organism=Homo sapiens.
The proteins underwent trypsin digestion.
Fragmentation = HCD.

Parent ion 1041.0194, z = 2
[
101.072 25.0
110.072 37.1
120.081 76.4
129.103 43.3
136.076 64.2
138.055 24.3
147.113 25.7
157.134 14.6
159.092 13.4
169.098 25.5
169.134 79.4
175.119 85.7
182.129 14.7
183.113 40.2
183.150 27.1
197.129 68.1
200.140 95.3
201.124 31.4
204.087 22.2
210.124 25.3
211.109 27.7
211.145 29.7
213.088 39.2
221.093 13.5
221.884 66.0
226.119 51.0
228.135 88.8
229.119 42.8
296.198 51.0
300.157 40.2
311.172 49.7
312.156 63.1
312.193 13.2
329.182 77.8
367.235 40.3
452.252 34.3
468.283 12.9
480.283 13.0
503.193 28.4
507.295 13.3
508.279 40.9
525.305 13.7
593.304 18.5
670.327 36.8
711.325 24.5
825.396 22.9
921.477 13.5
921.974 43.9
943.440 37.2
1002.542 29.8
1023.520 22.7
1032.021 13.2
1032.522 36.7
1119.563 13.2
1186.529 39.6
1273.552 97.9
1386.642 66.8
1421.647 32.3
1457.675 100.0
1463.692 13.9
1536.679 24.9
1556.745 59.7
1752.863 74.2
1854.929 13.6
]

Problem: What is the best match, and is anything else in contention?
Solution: QVTPVVALSNESWSMSFAK
P(correct): 99%

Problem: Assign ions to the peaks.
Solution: y1 (147.113), y4 (452.252), y6 (670.327), y8 (943.440), y10 (1186.529), y11 (1273.552), y12 (1386.642), y13 (1457.675), y14 (1556.745), y16 (1752.863), b2 (228.135), b3 (329.182), b5 (525.305), y1-H2O (129.103), y2-NH3 (201.124), b2-H2O (210.124), b2-NH3 (211.109), b3-H2O (311.172), b3-NH3 (312.156), b5-H2O (507.295), b5-NH3 (508.279), a1 (101.072), a2 (200.140), precursor-H2O++ (1032.021), precursor-NH3++ (1032.522), int PV-CO (169.134), int PV (197.129), int PVV (296.198), int PVVA (367.235), imm. F (120.081), imm. W (159.092)